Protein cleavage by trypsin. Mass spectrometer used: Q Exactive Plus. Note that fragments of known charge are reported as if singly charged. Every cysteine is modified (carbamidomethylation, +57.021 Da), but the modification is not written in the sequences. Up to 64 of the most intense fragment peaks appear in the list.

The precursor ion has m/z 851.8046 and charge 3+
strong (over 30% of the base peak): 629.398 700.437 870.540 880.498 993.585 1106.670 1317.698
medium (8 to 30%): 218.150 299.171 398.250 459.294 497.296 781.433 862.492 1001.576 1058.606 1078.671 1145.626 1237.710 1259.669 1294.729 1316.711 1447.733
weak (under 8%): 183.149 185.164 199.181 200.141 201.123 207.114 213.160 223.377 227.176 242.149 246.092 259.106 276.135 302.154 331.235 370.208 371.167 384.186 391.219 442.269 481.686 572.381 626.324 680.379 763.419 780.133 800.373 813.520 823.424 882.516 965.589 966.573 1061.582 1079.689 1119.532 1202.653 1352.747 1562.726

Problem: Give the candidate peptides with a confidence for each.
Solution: {"AGIRPGQTVLIMGGGSGMGIAGIQIAK": 0.99}

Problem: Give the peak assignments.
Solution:
185.164	int VL-CO
199.181	int LI-CO
200.141	y2-H2O
201.123	y2-NH3
213.160	int VL
218.150	y2
227.176	int LI
242.149	b3
246.092	int MGG
259.106	int GGGS
299.171	int GIQ
302.154	int IMG
331.235	y3
370.208	int AGIQ
384.186	int PGQT
391.219	b8²⁺
398.250	b4
442.269	y4-NH3
459.294	y4
497.296	b10²⁺
572.381	y5
629.398	y6
680.379	b7
700.437	y7
763.419	b8-H2O
781.433	b8
813.520	y8
862.492	b9-H2O
870.540	y9
880.498	b9
965.589	a10
993.585	b10
1001.576	y10
1058.606	y11
1078.671	a11
1106.670	b11
1145.626	y12
1202.653	y13
1237.710	b12
1259.669	y14
1294.729	b13
1316.711	y15
1447.733	y16

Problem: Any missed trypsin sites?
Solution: No missed cleavages.

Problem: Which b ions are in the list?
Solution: b3, b4, b7, b8, b9, b10, b11, b12 and b13.